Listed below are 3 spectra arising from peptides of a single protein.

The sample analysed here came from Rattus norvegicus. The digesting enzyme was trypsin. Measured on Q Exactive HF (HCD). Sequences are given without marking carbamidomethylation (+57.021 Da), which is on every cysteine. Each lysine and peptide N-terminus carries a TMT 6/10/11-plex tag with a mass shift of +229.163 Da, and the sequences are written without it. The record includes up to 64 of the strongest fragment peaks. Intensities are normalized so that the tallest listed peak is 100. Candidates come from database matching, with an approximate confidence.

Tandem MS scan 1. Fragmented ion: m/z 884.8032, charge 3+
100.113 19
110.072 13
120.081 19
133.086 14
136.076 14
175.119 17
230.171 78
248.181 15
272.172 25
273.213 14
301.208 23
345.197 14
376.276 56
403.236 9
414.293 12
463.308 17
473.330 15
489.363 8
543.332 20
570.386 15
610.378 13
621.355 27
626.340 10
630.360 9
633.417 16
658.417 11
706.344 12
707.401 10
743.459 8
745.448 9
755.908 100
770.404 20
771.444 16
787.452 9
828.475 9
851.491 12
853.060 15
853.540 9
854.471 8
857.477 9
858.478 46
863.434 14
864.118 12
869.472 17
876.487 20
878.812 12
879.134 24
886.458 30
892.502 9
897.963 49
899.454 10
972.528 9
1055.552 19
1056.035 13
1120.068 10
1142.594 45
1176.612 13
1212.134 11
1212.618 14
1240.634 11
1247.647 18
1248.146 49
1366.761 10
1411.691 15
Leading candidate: ALESLDNLRPGDCIVCFSK
How sure: 99%
Interpreted peaks: immonium F (120.08), cleaved tag (230.17), a1 (273.21), b1 (301.21), y1 (376.28), b2 (414.29), y2 (463.31), b3 (543.33), y3 (610.38), b9^2+ (621.36), b4 (630.36), y10^2+ (706.34), b5 (743.46), b12^2+ (755.91), y4 (770.40), b6 (858.48), y5 (869.47), precursor-H2O^3+ (878.81), precursor-NH3^3+ (879.13), y13^2+ (897.96), b7 (972.53), y16^2+ (1055.55), y17^2+ (1120.07), y7 (1142.59), y18^2+ (1176.61), y10 (1411.69)

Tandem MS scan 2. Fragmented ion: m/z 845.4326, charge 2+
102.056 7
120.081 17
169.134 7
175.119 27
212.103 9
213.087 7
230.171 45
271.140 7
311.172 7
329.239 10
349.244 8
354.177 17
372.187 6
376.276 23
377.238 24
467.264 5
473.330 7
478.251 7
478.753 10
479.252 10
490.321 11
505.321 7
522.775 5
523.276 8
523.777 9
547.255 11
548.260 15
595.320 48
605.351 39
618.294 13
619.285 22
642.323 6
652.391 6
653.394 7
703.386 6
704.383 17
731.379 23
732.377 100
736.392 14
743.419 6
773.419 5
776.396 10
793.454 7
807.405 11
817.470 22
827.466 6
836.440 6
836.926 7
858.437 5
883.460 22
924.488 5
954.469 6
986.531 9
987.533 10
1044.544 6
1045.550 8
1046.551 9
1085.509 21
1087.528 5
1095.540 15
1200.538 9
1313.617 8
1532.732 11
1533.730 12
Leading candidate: FIDMFPDSSFVR
How sure: 99%
Interpreted peaks: immonium F (120.08), y1 (175.12), cleaved tag (230.17), a1 (349.24), b1 (377.24), b2 (490.32), y5 (595.32), b3 (605.35), b4 (736.39), y7 (807.41), b5 (883.46), y8 (954.47), y9 (1085.51), b7 (1095.54), y10 (1200.54), y11 (1313.62)

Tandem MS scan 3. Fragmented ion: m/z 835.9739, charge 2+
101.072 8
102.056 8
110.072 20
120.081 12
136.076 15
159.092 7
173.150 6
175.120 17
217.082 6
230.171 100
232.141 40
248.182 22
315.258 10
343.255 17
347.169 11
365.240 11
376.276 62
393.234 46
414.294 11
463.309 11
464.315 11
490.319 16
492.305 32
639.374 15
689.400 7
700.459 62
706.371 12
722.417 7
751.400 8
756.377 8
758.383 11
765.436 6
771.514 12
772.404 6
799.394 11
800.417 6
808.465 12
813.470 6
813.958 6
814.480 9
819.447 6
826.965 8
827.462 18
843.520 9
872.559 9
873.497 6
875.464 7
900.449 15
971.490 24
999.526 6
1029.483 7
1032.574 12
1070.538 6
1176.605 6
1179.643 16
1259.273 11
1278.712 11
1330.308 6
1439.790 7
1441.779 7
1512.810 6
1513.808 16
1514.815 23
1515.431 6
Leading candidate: YVFCTAPINK
How sure: 99%
Interpreted peaks: immonium F (120.08), immonium Y (136.08), cleaved tag (230.17), a1 (365.24), y1 (376.28), b1 (393.23), y2 (490.32), b2 (492.31), b3 (639.37), y4 (700.46), precursor-H2O^2+ (826.97), precursor-NH3^2+ (827.46), b5 (900.45), b6 (971.49), y7 (1032.57), y8 (1179.64), y9 (1278.71)

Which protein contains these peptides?
ATP-dependent RNA helicase SUPV3L1, mitochondrial (Supv3l1, Q5EBA1).

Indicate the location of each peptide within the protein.
ALESLDNLRPGDCIVCFSK (357-375), YVFCTAPINK (572-581), FIDMFPDSSFVR (645-656).

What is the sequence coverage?
Residue count: 41 covered of 776 total (5%).